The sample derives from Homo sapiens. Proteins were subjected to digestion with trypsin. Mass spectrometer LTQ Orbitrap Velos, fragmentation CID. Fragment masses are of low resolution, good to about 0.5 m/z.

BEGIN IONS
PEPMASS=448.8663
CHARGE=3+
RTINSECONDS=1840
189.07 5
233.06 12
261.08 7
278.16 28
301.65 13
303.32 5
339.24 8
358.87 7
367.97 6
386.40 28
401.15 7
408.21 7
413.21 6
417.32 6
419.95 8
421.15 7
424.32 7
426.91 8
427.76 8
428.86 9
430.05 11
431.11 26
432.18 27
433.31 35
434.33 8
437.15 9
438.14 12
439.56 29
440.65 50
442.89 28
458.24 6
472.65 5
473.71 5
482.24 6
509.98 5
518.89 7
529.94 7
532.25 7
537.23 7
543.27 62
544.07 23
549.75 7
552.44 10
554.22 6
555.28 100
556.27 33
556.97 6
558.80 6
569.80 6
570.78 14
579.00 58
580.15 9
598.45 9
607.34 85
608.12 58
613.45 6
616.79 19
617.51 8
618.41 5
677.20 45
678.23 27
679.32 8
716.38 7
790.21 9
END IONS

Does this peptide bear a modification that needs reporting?
Yes. Mods: oxidation on M5.

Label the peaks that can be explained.
458.24 (y4) | 555.28 (y5) | 278.16 (y5^2) | 579.00 (y10^2) | 607.34 (y11^2) | 189.07 (b2) | 401.15 (b4) | 677.20 (b6) | 339.24 (b6^2) | 790.21 (b7) | 537.23 (y5-H2O) | 598.45 (y11-H2O^2) | 442.89 (parent-H2O^3)

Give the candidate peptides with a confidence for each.
- MGPDM(ox)ELPSHSK: 0.99

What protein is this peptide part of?
Hypermethylated in cancer 2 protein (HIC2, Q96JB3), residues 19 to 30.

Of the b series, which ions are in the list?
b2, b4, b6 and b7.

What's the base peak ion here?
m/z 555.28 corresponds to y5, i.e. the last 5 residues (PSHSK), charge 1+.